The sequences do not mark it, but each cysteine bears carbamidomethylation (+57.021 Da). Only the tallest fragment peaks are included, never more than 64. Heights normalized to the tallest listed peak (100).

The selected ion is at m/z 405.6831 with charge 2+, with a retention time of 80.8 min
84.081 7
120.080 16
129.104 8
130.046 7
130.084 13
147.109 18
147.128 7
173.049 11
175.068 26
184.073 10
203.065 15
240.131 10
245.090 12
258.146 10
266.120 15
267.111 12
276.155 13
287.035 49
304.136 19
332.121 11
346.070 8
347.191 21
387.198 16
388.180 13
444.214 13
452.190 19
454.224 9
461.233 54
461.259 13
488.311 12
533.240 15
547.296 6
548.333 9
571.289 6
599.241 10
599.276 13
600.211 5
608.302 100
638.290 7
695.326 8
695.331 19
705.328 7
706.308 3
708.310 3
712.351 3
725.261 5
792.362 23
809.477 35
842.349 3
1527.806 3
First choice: DSFNAEK
Estimated probability: 0.99
Modifications: none
Backbone bonds with an ion: 5 of 6
Precursor neutral mass: 809.352 Da
Residues whose order the peaks leave open: E6-K7
Labelled peaks: y5+ = 608.302 | y4+ = 461.233 | a2+ = 175.068 | y3+ = 347.191 | y6+ = 695.331 | immonium F = 120.080 | b2+ = 203.065 | y1-NH3+ = 130.084 | y2+ = 276.155 | b3-H2O+ = 332.121 | y2-H2O+ = 258.146 | immonium K-NH3 = 84.081

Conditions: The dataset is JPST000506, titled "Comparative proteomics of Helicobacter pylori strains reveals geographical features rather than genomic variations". Conditions of this sample: organism: Helicobacter pylori. Digestion: trypsin.